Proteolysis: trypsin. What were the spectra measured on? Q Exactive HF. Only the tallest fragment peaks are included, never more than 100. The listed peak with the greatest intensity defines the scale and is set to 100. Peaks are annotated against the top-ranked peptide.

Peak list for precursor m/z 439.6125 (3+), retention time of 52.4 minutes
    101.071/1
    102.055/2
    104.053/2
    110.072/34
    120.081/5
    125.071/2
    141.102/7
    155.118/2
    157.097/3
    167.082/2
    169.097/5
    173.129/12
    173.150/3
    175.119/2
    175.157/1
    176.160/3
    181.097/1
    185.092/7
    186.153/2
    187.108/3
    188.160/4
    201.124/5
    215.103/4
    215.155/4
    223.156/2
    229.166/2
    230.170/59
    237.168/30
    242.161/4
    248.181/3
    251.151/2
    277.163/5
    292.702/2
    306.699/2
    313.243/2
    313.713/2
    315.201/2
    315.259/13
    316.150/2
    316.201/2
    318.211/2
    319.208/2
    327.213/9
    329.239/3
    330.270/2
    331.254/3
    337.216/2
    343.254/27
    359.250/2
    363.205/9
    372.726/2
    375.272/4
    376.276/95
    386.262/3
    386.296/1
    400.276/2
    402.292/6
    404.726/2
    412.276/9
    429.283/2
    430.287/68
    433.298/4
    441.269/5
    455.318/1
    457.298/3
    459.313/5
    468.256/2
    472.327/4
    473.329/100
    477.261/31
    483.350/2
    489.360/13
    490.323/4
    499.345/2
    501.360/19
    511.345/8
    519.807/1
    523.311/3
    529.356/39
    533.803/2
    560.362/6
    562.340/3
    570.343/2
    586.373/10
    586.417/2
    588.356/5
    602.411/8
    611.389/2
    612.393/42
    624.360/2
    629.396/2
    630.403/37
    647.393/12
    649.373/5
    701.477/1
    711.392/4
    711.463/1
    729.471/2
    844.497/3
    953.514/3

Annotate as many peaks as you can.
y2 473.329
y1 376.276
b2 430.287
intact tag 230.170
b4-H2O 612.393
b3 529.356
b4 630.403
y2(2+) 237.168
b1 343.254
a3 501.360
a1 315.259
VT-CO internal 173.129
b2-H2O 412.276
b3-H2O 511.345
a4 602.411
a2 402.292
SV-H2O internal 169.097
y3 588.356
VT internal 201.124
VD internal 215.103
SV internal 187.108
b6 844.497
y3-H2O 570.343
y1-NH3 359.250
TVD internal 316.150
b5 729.471
y2-H2O 455.318
a5 701.477
b5-H2O 711.463

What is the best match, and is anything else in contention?
(+229.16)-LSVTVDPK(+229.16)
Certainty: 0.99

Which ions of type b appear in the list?
b1, b2, b3, b4, b5 and b6.

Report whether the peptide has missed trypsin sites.
Missed sites: 0.

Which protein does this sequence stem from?
Vigilin (Hdlbp, Q8VDJ3), residues 1055 to 1062.